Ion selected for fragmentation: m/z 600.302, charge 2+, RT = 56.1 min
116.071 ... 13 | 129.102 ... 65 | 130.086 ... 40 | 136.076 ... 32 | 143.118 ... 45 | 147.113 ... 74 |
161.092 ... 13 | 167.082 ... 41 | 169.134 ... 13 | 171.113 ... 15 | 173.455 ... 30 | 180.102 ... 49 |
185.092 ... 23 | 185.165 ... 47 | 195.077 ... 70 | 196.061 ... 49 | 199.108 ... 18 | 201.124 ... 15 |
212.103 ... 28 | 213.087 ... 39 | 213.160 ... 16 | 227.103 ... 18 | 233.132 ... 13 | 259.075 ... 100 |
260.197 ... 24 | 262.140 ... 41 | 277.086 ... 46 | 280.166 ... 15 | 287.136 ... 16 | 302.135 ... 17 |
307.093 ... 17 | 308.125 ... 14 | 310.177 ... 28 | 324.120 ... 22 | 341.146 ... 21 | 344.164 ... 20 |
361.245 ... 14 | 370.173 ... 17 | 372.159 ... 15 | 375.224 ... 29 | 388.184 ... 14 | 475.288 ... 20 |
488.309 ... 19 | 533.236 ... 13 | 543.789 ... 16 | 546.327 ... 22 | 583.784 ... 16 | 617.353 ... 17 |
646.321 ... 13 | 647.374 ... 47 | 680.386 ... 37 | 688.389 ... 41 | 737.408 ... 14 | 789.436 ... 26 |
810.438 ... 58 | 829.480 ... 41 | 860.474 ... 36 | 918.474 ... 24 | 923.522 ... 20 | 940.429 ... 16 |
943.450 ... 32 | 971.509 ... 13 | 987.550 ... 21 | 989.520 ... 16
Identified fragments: y_1-18 (129.10) | y_1-17 (130.09) | Y immonium (136.08) | y_1 (147.11) | b_2-64 (213.09) | b_2-18 (259.08) | y_2 (260.20) | b_2 (277.09) | internal TAN (287.14) | y_3 (361.25) | b_3-18 (372.16) | internal TANT (388.18) | y_4 (475.29) | y_5 (546.33) | y_6 (647.37) | y_7 (810.44) | y_8 (923.52)
Shortlist:
1. EM(ox)IYTANTIK	secure, 99%
Theoretical neutral mass: 1198.5904 Da; Explained intensity: 36%; Bond coverage: 8 of 9; Protein: Enoyl-CoA hydratase/isomerase family protein (crt, D5RAC1); Residues: 157-166; Taxon: Fusobacterium nucleatum; Residues whose order the peaks leave open: E1-M2
Likely also present: NPEATAEIIDK/2 at m/z 600.81, with b_2 (212.10) | y_2 (262.14) | b_3 (341.15) | y_3 (375.22) | y_4 (488.31) | y_5 (617.35) | y_6 (688.39) | y_7 (789.44) | y_8 (860.47) | y_9 (989.52)

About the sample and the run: The sample material stems from Fusobacterium nucleatum subsp. nucleatum ATCC 23726. Sample conditions: strain: ATCC 23726; material: cells; genome: NZ_CP028109.1. Digest: trypsin. Instrument used: Orbitrap Fusion. Fragmentation used: HCD.